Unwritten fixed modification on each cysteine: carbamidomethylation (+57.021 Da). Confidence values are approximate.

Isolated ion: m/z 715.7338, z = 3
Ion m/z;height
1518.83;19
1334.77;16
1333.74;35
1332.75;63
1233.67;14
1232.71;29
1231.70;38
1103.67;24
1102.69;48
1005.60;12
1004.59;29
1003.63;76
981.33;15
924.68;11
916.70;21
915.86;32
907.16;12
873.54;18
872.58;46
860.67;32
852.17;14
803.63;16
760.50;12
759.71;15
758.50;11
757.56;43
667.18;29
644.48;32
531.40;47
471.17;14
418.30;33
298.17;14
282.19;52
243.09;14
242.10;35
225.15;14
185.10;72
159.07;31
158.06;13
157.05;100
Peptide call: AILQNSWTEVMDLILK[+8.0142]PR[+10.0083]
Posterior probability: 99%
Modified residues: a heavy SILAC label on K16 and a heavy SILAC label on R18
Molecular formula: C84[13C]12H159N19[15N]6O27S
Precursor error: +0.6 ppm
Bonds covered: 14 of 17
Source protein: Pseudouridylate synthase 7 homolog (PUS7, Q96PZ0)
Position in protein: 393-410
Protein's organism: Homo sapiens
Precursor neutral mass: 2144.180 Da
Marked peaks: a_2 157.05, imm W 159.07, y_1 or b_2 185.10, y_2 282.19, b_3 298.17, y_3 418.30, y_4 531.40, y_5 644.48, y_11²⁺ 667.18, y_6 757.56, y_6+i 758.50, y_12²⁺ 759.71, y_13²⁺ 803.63, y_14²⁺ 860.67, y_7 872.58, y_7+i 873.54, y_15²⁺ 924.68, y_16²⁺ or b_17²⁺ 981.33, y_8 1003.63, y_8+i 1004.59, y_9 1102.69, y_9+i 1103.67, y_10 1231.70, y_10+i 1232.71, y_11 1332.75, y_11+i 1333.74, y_12 1518.83

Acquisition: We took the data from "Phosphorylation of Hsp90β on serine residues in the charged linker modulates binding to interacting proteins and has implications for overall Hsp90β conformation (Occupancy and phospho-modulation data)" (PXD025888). organism=Homo sapiens. The instrument was Orbitrap Fusion. Expect fragment mass errors of up to 0.5 m/z.